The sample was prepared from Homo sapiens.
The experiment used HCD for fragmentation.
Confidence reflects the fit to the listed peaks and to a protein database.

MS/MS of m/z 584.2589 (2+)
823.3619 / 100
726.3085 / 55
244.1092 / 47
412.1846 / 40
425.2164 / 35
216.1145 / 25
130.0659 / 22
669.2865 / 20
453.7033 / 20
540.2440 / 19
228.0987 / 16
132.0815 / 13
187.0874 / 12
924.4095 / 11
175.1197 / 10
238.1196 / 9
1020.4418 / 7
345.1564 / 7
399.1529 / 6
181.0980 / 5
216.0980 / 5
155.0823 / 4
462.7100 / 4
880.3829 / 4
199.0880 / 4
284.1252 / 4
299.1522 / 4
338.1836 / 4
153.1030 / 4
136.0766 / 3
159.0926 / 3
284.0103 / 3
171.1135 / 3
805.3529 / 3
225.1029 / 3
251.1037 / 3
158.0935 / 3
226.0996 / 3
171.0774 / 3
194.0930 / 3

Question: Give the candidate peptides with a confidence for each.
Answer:
* GWTPGEDSYR | secure, 99%

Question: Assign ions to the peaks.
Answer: 136.0766 -> immonium Y; 155.0823 -> internal PG; 158.0935 -> y1-NH3+; 159.0926 -> immonium W; 175.1197 -> y1+; 216.1145 -> a2+; 226.0996 -> b2-H2O+; 244.1092 -> b2+; 251.1037 -> internal SY; 284.1252 -> internal PGE; 338.1836 -> y2+; 345.1564 -> b3+; 399.1529 -> internal PGED; 412.1846 -> y7++; 425.2164 -> y3+; 453.7033 -> y8-H2O++; 462.7100 -> y8++; 540.2440 -> y4+; 669.2865 -> y5+; 726.3085 -> y6+; 805.3529 -> y7-H2O+; 823.3619 -> y7+; 924.4095 -> y8+

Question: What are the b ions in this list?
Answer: b2 and b3.